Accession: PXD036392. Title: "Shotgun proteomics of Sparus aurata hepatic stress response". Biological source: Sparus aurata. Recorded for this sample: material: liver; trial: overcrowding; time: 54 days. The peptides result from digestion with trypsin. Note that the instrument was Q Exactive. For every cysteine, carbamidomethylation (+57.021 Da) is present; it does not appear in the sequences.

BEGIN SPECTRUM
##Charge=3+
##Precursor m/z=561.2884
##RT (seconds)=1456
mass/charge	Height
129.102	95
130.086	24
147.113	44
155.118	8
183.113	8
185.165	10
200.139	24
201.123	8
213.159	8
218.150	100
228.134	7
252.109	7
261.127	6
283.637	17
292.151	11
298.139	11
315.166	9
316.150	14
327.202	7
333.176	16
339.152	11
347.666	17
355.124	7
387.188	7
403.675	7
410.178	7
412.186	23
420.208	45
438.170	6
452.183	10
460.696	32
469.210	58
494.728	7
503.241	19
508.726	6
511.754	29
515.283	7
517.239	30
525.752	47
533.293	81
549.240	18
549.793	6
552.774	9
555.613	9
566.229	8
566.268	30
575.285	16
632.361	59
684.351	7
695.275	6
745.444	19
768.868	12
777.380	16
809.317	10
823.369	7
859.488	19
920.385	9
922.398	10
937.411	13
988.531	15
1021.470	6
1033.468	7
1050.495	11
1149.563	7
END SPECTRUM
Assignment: KADNHQENLVLSDAK
Conf.: very strong, 99%
Precursor mass error: +0.2 ppm
Cleavages seen: 13 of 14
Source protein: Endoplasmic reticulum resident protein 27 (erp27, A0A671YHN1)
Species: Sparus aurata
Observed mass: 1680.843 Da
Order taken from the database: N4-H5
What each peak is:
129.102 y1-H2O
130.086 y1-NH3
147.113 y1
183.113 b2-NH3
185.165 int(LV-CO)
200.139 b2
201.123 y2-NH3
213.159 int(LV)
218.150 y2
228.134 int(NL)
252.109 int(NH)
283.637 b5^2+
298.139 b3-NH3
315.166 b3
316.150 y3-NH3
327.202 int(NLV)
333.176 y3
339.152 b6-NH3^2+
347.666 b6^2+
387.188 int(LSDA)
403.675 b7-NH3^2+
412.186 b7^2+
420.208 y4
438.170 int(ADNH)
460.696 b8-NH3^2+
469.210 b8^2+
515.283 y5-H2O
517.239 b9-NH3^2+
525.752 b9^2+
533.293 y5
549.240 b5-NH3
549.793 y10-H2O^2+
555.613 prec-NH3^3+
566.268 b5
575.285 b10^2+
632.361 y6
684.351 y12^2+
745.444 y7
768.868 y14-NH3^2+
777.380 y14^2+
823.369 b7
859.488 y8
920.385 b8-NH3
937.411 b8
988.531 y9
1033.468 b9-NH3
1050.495 b9
1149.563 b10